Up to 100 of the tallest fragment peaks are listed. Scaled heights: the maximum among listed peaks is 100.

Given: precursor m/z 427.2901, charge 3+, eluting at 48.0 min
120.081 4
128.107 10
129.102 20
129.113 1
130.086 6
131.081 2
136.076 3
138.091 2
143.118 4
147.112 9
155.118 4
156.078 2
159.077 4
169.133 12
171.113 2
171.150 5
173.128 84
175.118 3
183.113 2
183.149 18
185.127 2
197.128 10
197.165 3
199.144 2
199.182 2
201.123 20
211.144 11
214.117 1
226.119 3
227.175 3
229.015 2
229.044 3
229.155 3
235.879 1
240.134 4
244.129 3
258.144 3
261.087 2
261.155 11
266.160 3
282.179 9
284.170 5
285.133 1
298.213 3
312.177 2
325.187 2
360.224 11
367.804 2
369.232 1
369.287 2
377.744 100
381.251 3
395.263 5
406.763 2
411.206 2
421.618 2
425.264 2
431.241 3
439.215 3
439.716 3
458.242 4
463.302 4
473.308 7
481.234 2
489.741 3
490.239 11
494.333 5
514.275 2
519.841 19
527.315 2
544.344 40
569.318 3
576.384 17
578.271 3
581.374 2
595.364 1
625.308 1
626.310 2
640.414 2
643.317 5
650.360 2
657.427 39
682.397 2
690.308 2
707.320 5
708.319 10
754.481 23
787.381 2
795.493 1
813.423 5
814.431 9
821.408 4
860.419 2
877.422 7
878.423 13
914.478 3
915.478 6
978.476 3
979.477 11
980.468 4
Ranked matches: {"KLLIIISRPAR": 0.90}
PTMs: none
Molecular formula: C59H110N18O13
Calculated monoisotopic mass: 1278.8500 Da
Error: -1.2 ppm
Explained intensity: 9%
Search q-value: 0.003
Precursor neutral mass: 1278.848 Da
Stretches of unproven order: I4-A10
What each peak is: Imm-R 129.113 | b3-H2O^2 169.133 | y1 175.118 | p-NH3^3 421.618 | y8^2 463.302 | y9^2 519.841 | y5-NH3 569.318 | y10^2 576.384 | y6-NH3 682.397
Apparently also in the isolation window: VPLAIVNK (2+), giving y1 147.112 | b2 197.128 | y2 261.155 | y3 360.224 | b4 381.251 | y4 473.308 | b5 494.333 | y5 544.344 | y6 657.427 | y7 754.481

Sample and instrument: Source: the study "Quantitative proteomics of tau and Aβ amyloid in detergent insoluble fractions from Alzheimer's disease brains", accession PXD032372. Species: Homo sapiens. Sample conditions: material: frontal cortex; clinical group: Alzheimer's disease. The protein sample was treated with trypsin for digestion. Instrument used: Orbitrap Eclipse. Fragmentation used: HCD.